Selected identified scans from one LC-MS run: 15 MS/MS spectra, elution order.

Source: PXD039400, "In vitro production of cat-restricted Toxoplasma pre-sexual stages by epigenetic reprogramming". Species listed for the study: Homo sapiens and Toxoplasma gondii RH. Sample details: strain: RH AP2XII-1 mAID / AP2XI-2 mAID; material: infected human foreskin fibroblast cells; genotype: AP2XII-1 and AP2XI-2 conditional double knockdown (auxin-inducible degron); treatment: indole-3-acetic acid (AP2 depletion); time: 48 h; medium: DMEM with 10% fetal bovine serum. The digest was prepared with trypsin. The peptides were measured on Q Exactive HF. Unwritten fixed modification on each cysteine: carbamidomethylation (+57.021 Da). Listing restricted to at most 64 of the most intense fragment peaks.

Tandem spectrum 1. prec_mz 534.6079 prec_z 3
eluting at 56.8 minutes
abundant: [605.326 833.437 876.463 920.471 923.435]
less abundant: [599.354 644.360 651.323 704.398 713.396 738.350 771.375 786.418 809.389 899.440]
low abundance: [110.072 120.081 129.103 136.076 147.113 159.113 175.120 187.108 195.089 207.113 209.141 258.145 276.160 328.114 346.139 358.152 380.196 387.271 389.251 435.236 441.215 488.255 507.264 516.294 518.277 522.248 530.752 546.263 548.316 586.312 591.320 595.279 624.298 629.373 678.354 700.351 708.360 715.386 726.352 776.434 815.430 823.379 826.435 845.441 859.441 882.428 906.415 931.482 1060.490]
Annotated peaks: y1 +R at 175.120; y4 +ANF at 507.264; y6 +GS at 651.323; y7 +S at 738.350; y8 +A at 809.389; y9 +N at 923.435; y10 +H at 1060.490; y10²⁺ at 530.752; y11²⁺ +E at 595.279; y13²⁺ +LL at 708.360; b2 +SV at 187.108; y9-NH3 at 906.415; a2 at 159.113; int(LEH) at 380.196; immonium H at 110.072; immonium F at 120.081
Top candidate: SVLLEHNASGSANFR (confidence 0.99)
Precursor mass error: +3.8 ppm
Intensity explained: 25%
Observed mass: 1600.802 Da

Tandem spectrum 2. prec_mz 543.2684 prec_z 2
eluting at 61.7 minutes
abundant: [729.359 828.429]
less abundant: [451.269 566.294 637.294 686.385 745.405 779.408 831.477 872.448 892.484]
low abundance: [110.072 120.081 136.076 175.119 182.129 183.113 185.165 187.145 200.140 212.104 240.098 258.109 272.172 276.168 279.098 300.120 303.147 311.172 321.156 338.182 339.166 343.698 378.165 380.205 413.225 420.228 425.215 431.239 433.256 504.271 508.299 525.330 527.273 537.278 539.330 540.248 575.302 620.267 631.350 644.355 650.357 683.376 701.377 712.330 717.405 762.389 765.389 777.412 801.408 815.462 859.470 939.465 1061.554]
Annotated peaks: y1 +R at 175.119; y2 +Y at 338.182; y3 +I at 451.269; y4 +D at 566.294; y5 +Y at 729.359; y6 +V at 828.429; b2 +EQ at 258.109; y2-NH3 at 321.156; y3-H2O at 433.256; y5-NH3 at 712.330; y7-NH3 at 939.465; b2-H2O at 240.098; b3-H2O at 339.166; int(YD) at 279.098; int(VYD) at 378.165; immonium Y at 136.076
Top candidate: EQVYDIYR (confidence 0.99)
Precursor mass error: +3.1 ppm
Intensity explained: 45%
Observed mass: 1084.522 Da

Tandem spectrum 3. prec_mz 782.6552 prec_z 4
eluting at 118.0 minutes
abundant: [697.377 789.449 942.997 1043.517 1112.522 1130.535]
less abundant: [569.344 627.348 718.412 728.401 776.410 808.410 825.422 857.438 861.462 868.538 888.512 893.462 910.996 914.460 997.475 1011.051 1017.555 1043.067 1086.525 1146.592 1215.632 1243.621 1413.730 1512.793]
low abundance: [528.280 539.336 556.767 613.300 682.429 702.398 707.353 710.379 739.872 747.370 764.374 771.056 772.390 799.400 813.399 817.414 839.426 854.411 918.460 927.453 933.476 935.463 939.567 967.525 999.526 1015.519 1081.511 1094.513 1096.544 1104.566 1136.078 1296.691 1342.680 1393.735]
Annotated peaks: y7 at 718.412; y8 +A at 789.449; y9 +V at 888.512; y10 +E at 1017.555; y11 +E at 1146.592; y14²⁺ +GM(ox)K at 739.872; y15²⁺ +H at 808.410; y17²⁺ +AV at 893.462; y18²⁺ +V at 942.997; y19²⁺ +I at 999.526; y20²⁺ +S at 1043.067; y22²⁺ +GE at 1136.078; b4 at 528.280; b5 +V at 627.348; b6 +T at 728.401; b7 +E at 857.438; b8 +G at 914.460; b9 +E at 1043.517; b10 +S at 1130.535; b11 +I at 1243.621; b12 +V at 1342.680; b13 +A at 1413.730; b13²⁺ at 707.353; b14 +V at 1512.793; b15²⁺ +H at 825.422; b17²⁺ +GM(ox) at 927.453; b20³⁺ +KEE at 747.370; y15-CH4SO²⁺ at 776.410; y15-H2O²⁺ at 799.400; y17-CH4SO²⁺ at 861.462; y18-CH4SO²⁺ at 910.996; y20-CH4SO²⁺ at 1011.051; b6-H2O at 710.379; b7-H2O at 839.426; b10-H2O at 1112.522; b10-H2O²⁺ at 556.767; b11-H2O²⁺ at 613.300; b17-H2O²⁺ at 918.460
Top candidate: ERELVTEGESIVAVHGM(ox)KEEVAGSSNLLK (confidence 0.99)
Precursor mass error: +1.6 ppm
Intensity explained: 72%
Observed mass: 3126.592 Da

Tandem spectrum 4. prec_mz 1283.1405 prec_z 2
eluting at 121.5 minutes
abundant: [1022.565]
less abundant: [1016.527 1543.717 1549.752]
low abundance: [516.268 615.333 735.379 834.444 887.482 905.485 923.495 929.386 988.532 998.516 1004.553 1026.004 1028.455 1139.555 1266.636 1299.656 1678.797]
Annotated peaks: y10 at 1022.565; y12 +ED at 1266.636; y15 +PAD at 1549.752; y16 +E at 1678.797; b5 at 516.268; b6 +V at 615.333; b9 +SGK at 887.482; b10 +E at 1016.527; b13 +PAD at 1299.656; b15 +ED at 1543.717; b22²⁺ at 1139.555; y10-H2O at 1004.553; b10-H2O at 998.516; a10 at 988.532
Top candidate: SSLLDVSGKEPADEDPRAPSPEVAV (confidence 0.90)
Precursor mass error: +2.3 ppm
Intensity explained: 95%
Observed mass: 2564.266 Da

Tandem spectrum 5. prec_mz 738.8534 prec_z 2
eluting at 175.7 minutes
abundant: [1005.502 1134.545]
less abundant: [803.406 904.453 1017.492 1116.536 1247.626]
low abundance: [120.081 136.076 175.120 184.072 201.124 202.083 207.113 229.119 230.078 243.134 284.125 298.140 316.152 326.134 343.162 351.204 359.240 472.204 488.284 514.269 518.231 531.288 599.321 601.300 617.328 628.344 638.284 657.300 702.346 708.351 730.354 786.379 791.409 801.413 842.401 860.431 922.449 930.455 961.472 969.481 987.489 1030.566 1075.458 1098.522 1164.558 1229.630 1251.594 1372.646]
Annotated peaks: y1 +R at 175.120; y3 +AL at 359.240; y4 +E at 488.284; y5 +E at 617.328; y6 +W at 803.406; y7 +T at 904.453; y8 +T at 1005.502; y9 +E at 1134.545; y10 +L at 1247.626; b2 +ND at 230.078; b3 +L at 343.162; b4 +E at 472.204; y5-H2O at 599.321; y6-NH3 at 786.379; y8-H2O at 987.489; y9-H2O at 1116.536; y10-H2O at 1229.630; b3-NH3 at 326.134; a2 at 202.083; int(DL-CO) at 201.124; int(DL) at 229.119; int(LE) at 243.134
Top candidate: NDLETTWEEALR (confidence 0.99)
Precursor mass error: +2.0 ppm
Intensity explained: 72%
Observed mass: 1475.692 Da

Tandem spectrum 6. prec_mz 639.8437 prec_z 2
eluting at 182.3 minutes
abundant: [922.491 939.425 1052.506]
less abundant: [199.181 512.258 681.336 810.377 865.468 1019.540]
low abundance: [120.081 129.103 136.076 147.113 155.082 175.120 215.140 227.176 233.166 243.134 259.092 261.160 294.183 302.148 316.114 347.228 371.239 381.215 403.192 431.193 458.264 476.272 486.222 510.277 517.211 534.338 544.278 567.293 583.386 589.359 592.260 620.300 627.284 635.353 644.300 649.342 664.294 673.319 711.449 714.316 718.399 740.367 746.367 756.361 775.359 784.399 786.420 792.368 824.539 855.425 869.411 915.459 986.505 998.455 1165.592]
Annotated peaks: y1 +K at 147.113; y2 +F at 294.183; y3 +S at 381.215; y4 +W at 567.293; y5 +N at 681.336; y6 +E at 810.377; y7 +E at 939.425; y8 +L at 1052.506; y9 +L at 1165.592; b2 +LL at 227.176; y1-H2O at 129.103; y6-H2O at 792.368; a2 at 199.181; int(LE-CO) at 215.140; int(LE) at 243.134; int(EE) at 259.092; int(LEEN) at 486.222; immonium F at 120.081
Top candidate: LLLEENWSFK (confidence 0.99)
Precursor mass error: +5.7 ppm
Intensity explained: 42%
Observed mass: 1277.673 Da

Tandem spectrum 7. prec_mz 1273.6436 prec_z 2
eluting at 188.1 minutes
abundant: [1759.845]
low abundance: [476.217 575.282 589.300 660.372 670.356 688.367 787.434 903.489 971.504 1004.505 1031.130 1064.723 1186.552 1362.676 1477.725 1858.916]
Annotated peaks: y9 at 903.489; y14 at 1362.676; y15 +D at 1477.725; y18 +PNA at 1759.845; y19 +V at 1858.916; b5 at 575.282; b6 +I at 688.367; b7 +V at 787.434; b6-H2O at 670.356; a6 at 660.372; int(PYSQ) at 476.217; int(PYSQI) at 589.300
Top candidate: VPYSQIVPNADATSAELEAGISSAR (confidence 0.90)
Precursor mass error: +2.6 ppm
Intensity explained: 96%
Observed mass: 2545.273 Da

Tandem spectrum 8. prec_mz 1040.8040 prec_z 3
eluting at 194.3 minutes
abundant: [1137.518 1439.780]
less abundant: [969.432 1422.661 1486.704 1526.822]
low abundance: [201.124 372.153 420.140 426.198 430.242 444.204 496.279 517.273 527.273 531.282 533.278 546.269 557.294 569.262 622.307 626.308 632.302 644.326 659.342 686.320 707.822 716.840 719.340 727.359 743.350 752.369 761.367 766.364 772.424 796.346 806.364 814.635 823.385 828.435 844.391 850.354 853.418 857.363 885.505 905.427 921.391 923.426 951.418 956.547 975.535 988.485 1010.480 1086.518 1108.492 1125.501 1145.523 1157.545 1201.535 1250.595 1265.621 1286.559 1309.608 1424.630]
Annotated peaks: y4 at 430.242; y5 +S at 517.273; y6 +D at 632.302; y7 +S at 719.340; y8 +S at 806.364; y9 +Y at 969.432; y11 +PA at 1137.518; y11²⁺ at 569.262; y12 +L at 1250.595; y14 +GD at 1422.661; y9-H2O at 951.418; b8-H2O at 921.391; int(AQGD) at 372.153
Top candidate: TLFDCSSQGGAFDIAQGDLPAYSSDSPTGR (confidence 0.90)
Precursor mass error: +4.0 ppm
Intensity explained: 44%
Observed mass: 3119.390 Da

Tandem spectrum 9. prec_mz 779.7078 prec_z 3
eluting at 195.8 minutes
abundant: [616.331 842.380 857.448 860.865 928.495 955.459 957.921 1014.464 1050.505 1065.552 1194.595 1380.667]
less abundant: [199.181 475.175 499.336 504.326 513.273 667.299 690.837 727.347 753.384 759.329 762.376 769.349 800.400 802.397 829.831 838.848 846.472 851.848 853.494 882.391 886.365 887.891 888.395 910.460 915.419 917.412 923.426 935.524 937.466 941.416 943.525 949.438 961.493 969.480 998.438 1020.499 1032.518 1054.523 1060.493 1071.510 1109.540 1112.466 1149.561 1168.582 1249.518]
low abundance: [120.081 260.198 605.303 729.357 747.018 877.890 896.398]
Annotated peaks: y6 at 857.448; y7 +A at 928.495; y8 +H at 1065.552; y9 +E at 1194.595; y10 +W at 1380.667; y10²⁺ at 690.837; y13²⁺ +CDV at 877.890; y14²⁺ +C at 957.921; y15²⁺ +L at 1014.464
Top candidate: VPLLCCDVWEHAYYLDRK (confidence 0.90)
Precursor mass error: -2.8 ppm
Intensity explained: 25%
Observed mass: 2336.102 Da

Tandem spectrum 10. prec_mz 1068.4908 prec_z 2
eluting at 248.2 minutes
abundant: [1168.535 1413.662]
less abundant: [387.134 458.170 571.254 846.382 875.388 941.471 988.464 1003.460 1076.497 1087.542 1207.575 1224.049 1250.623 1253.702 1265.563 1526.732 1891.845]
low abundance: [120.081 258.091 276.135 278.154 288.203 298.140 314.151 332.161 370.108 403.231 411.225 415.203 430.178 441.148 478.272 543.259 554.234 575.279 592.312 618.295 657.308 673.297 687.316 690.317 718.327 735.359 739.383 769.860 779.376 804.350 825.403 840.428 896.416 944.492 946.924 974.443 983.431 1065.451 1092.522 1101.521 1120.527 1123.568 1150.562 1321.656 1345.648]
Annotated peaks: y2 +LR at 288.203; y3 +D at 403.231; y5 +GD at 575.279; y7 +ND at 804.350; y8 +A at 875.388; y9 +I at 988.464; y10 +V at 1087.542; y12 +YY at 1413.662; immonium F at 120.081
Top candidate: GSGCTFIYYVIANDGDDLR (confidence 0.99)
Precursor mass error: +1.9 ppm
Intensity explained: 23%
Observed mass: 2134.967 Da

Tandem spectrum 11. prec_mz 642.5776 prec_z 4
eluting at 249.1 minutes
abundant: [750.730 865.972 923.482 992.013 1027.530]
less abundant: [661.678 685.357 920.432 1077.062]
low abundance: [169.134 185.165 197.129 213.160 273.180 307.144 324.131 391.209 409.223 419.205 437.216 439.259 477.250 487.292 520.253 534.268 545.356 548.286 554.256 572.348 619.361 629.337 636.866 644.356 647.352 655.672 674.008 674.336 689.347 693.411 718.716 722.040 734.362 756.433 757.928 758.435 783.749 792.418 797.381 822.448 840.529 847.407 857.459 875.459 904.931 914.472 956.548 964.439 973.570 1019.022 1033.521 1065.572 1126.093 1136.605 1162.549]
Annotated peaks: y2 +CK at 307.144; y4 +GL at 477.250; y5 +A at 548.286; y6 +W at 734.362; y8 +GE at 920.432; y9 +L at 1033.521; y10 +E at 1162.549; y12²⁺ +SK at 689.347; y14²⁺ +TD at 797.381; b3 +EHG at 324.131; b4 +I at 437.216; b5 +P at 534.268; b6 +L at 647.352; b8 +LD at 875.459; b18³⁺ at 674.008; b4-H2O at 419.205; b6-H2O at 629.337; b8-H2O at 857.459; a4 at 409.223; a6 at 619.361; int(PLLD) at 439.259
Top candidate: EHGIPLLDVTDSKELGEWAGLCK (confidence 0.99)
Precursor mass error: +2.9 ppm
Intensity explained: 22%
Observed mass: 2566.281 Da

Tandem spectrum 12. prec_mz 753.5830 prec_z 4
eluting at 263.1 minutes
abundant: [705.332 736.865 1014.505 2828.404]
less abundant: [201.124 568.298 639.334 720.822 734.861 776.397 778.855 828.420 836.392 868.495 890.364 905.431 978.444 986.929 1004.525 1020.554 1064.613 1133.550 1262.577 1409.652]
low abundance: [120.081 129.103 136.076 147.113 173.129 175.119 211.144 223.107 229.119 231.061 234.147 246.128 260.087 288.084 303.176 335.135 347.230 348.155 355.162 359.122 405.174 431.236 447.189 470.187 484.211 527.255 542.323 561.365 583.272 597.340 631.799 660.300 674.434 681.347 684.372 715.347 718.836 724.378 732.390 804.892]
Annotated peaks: y1 +R at 175.119; y2 +Q at 303.176; y3 +Q at 431.236; y4 +H at 568.298; y5 +A at 639.334; y6 +H at 776.397; y7 +E at 905.431; y9 +EV at 1133.550; y10 +E at 1262.577; y10²⁺ at 631.799; y11 +F at 1409.652; y11²⁺ at 705.332; y12²⁺ +F at 778.855; y16²⁺ at 986.929; b2 +DD at 231.061; b3 +G at 288.084; b4 +A at 359.122; y16-NH3²⁺ at 978.444; a3 at 260.087; int(YGN) at 335.135; int(FEA) at 348.155; int(AGFE) at 405.174; immonium F at 120.081; immonium Y at 136.076
Top candidate: DDGAGFEALYGNMNFFEEVEHAHQQR (confidence 0.99)
Precursor mass error: +2.9 ppm
Intensity explained: 40%
Observed mass: 3010.303 Da

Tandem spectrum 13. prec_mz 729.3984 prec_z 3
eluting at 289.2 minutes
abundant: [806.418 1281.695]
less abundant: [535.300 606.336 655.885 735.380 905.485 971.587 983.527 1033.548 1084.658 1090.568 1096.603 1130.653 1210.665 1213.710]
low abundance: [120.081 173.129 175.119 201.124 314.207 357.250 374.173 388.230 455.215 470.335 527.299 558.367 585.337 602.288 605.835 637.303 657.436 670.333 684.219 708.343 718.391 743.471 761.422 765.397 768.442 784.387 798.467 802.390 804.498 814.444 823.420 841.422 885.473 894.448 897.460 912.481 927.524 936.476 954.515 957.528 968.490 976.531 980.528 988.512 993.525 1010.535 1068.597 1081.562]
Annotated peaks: y1 +R at 175.119; y4 +AAA at 388.230; y5 +F at 535.300; y6 +A at 606.336; y7 +E at 735.380; y8 +A at 806.418; y9 +V at 905.485; y10 +A at 976.531; y11 +G at 1033.548; y12 +G at 1090.568; y21²⁺ at 993.525; b2 +SI at 201.124; b3 +L at 314.207; b7 at 768.442; b10 +SGA at 983.527; b11 +L at 1096.603; b13 +GG at 1210.665; b13²⁺ at 605.835; b14 +A at 1281.695; a2 at 173.129; immonium F at 120.081
Top candidate: SILLFGHSGALGGAVAEAFAAAR (confidence 0.99)
Precursor mass error: +4.1 ppm
Intensity explained: 57%
Observed mass: 2185.173 Da
Probably mixed in: FPELDLSSVLPIK (2+), giving y3 at 357.250; b3 at 374.173; y4 at 470.335; y7 at 743.471; y10 at 1084.658; y11 at 1213.710

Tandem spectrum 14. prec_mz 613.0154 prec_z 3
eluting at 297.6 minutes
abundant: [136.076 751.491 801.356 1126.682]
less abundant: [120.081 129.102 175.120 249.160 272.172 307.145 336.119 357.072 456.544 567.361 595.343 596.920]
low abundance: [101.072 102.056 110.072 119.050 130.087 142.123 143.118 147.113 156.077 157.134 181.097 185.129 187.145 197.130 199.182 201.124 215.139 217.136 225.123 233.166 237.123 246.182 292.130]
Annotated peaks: y1 +K at 147.113; y2 +V at 246.182; y5 +HAL at 567.361; y7 +AL at 751.491; b2 +LT at 215.139; y1-H2O at 129.102; y1-NH3 at 130.087; b2-H2O at 197.130; a2 at 187.145; int(LA-CO) at 157.134; int(LA) at 185.129; int(GYD) at 336.119; immonium H at 110.072; immonium F at 120.081; immonium Y at 136.076
Top candidate: LTYLGYDFLALHALVK (confidence 0.90)
Precursor mass error: +3.2 ppm
Intensity explained: 42%
Observed mass: 1836.024 Da

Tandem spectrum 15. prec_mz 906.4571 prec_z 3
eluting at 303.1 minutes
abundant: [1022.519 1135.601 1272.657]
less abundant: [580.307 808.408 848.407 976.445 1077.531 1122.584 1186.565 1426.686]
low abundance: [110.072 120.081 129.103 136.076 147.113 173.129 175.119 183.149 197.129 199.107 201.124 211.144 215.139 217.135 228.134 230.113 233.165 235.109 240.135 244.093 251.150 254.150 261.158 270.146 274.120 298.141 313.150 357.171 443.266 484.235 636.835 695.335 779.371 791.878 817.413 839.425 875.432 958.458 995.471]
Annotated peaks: y1 +R at 175.119; y4 +YIE at 580.307; y5 +D at 695.335; y6 +L at 808.408; y8 +DV at 1022.519; y9 +I at 1135.601; y10 +H at 1272.657; y10²⁺ at 636.835; b9 at 976.445; b14²⁺ at 791.878; b15²⁺ +I at 848.407; b15-H2O²⁺ at 839.425; int(LN) at 228.134; int(NE) at 244.093; int(LH) at 251.150; int(CL) at 274.120; immonium H at 110.072; immonium Y at 136.076
Top candidate: GSSDKECLVLNELHIDVLDYIER (confidence 0.90)
Precursor mass error: +4.3 ppm
Intensity explained: 66%
Observed mass: 2716.349 Da